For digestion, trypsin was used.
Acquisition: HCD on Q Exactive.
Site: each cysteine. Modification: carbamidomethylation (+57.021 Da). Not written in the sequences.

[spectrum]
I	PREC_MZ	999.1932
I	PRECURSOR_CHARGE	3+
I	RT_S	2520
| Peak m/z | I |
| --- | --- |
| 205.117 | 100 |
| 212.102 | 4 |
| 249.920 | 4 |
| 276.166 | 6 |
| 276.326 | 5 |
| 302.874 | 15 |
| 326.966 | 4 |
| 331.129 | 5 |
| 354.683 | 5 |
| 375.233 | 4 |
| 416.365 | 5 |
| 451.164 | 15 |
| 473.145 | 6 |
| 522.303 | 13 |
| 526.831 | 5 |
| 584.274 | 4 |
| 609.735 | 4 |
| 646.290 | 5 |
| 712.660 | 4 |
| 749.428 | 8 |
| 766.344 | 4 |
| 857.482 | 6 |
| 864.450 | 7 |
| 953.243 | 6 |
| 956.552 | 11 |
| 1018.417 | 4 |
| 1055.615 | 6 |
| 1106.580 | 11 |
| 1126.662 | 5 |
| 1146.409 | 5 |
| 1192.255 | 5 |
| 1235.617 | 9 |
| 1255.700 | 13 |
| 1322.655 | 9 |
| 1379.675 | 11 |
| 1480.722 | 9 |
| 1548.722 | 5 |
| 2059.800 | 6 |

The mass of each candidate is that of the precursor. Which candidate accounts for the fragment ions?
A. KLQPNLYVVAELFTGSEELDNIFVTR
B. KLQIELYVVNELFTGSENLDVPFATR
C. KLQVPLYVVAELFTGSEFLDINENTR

KLQPNLYVVAELFTGSEELDNIFVTR, choice A.

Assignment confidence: secure, 99%
Annotated peaks: [(276.17, "y2"), (375.23, "y3"), (522.30, "y4"), (749.43, "y6"), (857.48, "b7"), (864.45, "y7"), (956.55, "b8"), (1055.62, "b9"), (1106.58, "y9"), (1126.66, "b10"), (1235.62, "y10"), (1255.70, "b11"), (1322.66, "y11"), (1379.68, "y12"), (1480.72, "y13")]